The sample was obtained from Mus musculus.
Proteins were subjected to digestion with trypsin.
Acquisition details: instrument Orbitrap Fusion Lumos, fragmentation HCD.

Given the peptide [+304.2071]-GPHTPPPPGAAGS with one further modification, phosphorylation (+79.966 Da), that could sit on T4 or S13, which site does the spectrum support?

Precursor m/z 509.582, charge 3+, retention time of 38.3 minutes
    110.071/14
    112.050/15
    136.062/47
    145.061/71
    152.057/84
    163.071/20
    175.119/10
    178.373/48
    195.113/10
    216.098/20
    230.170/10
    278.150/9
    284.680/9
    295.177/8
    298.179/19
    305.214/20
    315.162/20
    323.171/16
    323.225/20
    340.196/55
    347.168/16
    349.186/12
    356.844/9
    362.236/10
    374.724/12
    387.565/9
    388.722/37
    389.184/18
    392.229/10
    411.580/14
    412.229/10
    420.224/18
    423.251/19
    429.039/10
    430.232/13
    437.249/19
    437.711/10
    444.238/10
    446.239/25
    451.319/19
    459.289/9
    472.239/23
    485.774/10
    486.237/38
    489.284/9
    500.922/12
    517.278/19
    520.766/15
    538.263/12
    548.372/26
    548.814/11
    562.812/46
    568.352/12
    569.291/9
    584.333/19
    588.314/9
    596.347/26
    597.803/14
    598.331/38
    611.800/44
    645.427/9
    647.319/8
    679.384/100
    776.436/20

The assignment to T4 agrees with y2 at 163.071, b6^2 at 486.237 and b9^2 at 611.800, while the assignment to S13 does not. The peptide is [+304.2071]-GPHT[+79.9663]PPPPGAAGS; the site is T4.

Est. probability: 99%
Assigned peaks: 679.384 (b4-H3PO4); 145.061 (y2-H2O); 340.196 (b4-H3PO4^2); 562.812 (b9-H3PO4^2); 611.800 (b9^2); 486.237 (b6^2); 598.331 (b10-H3PO4^2); 388.722 (b5-H3PO4^2); 596.347 (b3); 446.239 (internal-PPPPG); 776.436 (b5-H3PO4); 216.098 (y3-H2O); 305.214 (cleaved tag); 163.071 (y2); 437.249 (b6-H3PO4^2); 517.278 (internal-PPPPGA); 389.184 (b4^2); 420.224 (internal-PPPGA); 323.171 (internal-PPGA); 110.071 (imm(H)); 568.352 (a3); 349.186 (internal-PPPG); 538.263 (y7-H2O); 437.711 (b5^2); 195.113 (internal-PP); 485.774 (b7-H3PO4^2); 362.236 (b1); 459.289 (b2); 647.319 (b10^2)